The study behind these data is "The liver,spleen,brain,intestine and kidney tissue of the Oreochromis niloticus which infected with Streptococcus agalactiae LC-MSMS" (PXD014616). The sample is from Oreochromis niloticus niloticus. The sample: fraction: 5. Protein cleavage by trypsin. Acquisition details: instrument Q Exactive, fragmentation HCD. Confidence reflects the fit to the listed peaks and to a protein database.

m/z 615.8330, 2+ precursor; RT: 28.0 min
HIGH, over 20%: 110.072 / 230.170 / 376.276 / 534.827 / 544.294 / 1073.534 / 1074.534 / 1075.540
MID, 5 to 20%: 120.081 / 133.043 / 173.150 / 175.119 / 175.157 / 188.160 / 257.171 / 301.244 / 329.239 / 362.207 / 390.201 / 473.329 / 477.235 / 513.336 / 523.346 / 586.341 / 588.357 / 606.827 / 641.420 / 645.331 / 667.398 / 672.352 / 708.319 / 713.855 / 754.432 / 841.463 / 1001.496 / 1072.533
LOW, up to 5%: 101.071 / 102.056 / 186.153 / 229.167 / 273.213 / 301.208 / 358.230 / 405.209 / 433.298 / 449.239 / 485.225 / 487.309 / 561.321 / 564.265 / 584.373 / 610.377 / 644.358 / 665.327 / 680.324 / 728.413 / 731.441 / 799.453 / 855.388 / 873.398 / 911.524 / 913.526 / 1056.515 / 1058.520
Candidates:
* [TMT6plex]-C[Carbamidomethyl]SSGSFK[TMT6plex] (confidence 99%)
Modifications: a TMT 6/10/11-plex tag on the N-terminus, carbamidomethylation on C1 and a TMT 6/10/11-plex tag on K7 | Theoretical neutral mass: 1229.6480 Da | Intensity explained: 33% | Order not fixed by the main ion series: none
Fragment assignments:
- 230.170: cleaved tag
- 376.276: y1
- 390.201: b1
- 841.463: y6
- 362.207: a1
- 120.081: immonium F
- 133.043: immonium C(cam)
- 667.398: y4
- 754.432: y5
- 708.319: b5
- 523.346: y2
- 606.827: precursor-18^2+
- 477.235: b2
- 564.265: b3
- 855.388: b6
- 449.239: a2
- 610.377: y3
- 680.324: a5